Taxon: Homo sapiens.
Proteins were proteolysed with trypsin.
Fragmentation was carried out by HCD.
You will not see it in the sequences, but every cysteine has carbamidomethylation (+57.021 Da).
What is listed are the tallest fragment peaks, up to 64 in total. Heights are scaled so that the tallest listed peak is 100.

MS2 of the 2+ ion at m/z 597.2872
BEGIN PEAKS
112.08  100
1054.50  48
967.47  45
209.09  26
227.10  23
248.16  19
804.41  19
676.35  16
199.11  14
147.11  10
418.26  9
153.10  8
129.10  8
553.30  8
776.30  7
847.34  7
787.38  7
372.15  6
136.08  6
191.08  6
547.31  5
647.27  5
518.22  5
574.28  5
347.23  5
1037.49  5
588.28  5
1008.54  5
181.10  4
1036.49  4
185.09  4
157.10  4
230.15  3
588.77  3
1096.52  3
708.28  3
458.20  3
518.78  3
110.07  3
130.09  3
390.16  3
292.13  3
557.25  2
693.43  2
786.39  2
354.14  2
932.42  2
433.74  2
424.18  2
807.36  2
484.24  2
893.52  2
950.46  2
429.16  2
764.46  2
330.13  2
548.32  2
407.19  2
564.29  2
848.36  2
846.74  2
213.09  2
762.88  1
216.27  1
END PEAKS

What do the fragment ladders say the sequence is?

A neutral mass of 1192.560 Da follows from the precursor at m/z 597.2872 with charge 2+.

y ladder, starting at 19.018 for water plus a proton, read from the C-terminus:
y1 147.11: +128.09 = K
y2 248.16: +101.05 = T
y3 347.23: +99.07 = V
y4 418.26: +71.03 = A
y5 547.31: +129.05 = E
y6 676.35: +129.04 = E
y7 804.41: +128.06 = Q
y8 967.47: +163.06 = Y
y9 1054.50: +87.03 = S
MH+ exceeds the last y ion by 139.07, corresponding to P with the terminal +42.01

Starting from a proton (1.007), the b series reads from the N-terminus:
b2 227.10: +226.09 = a gap that may be E + P (this step gives no order)
b4 518.22: +291.12 = a gap that may be Q + Y (this step gives no order)
b5 647.27: +129.05 = E
b6 776.30: +129.03 = E
b7 847.34: +71.04 = A
Subtracting water and the last b ion from MH+: 328.22 = a gap, not read here

Calculated mass 1192.561 Da; matched peptide [Acetyl]-PSYQEEAVTK.

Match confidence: 99%
Fragment annotation:
y1	147.11
y2	248.16
y3	347.23
y4	418.26
y5	547.31
y6	676.35
y7	804.41
y8	967.47
y8 2+	484.24
y9	1054.50
b2	227.10
b4	518.22
b5	647.27
b6	776.30
b7	847.34
y1-H2O	129.10
y1-NH3	130.09
y2-H2O	230.15
y7-H2O	786.39
y7-NH3	787.38
y9-H2O	1036.49
b2-H2O	209.09
b3-H2O	372.15
a1	112.08
a2	199.11
precursor-H2O 2+	588.28
precursor-NH3 2+	588.77
internal YQ	292.13
internal EEA	330.13
imm Y	136.08
y9-H2O M+1	1037.49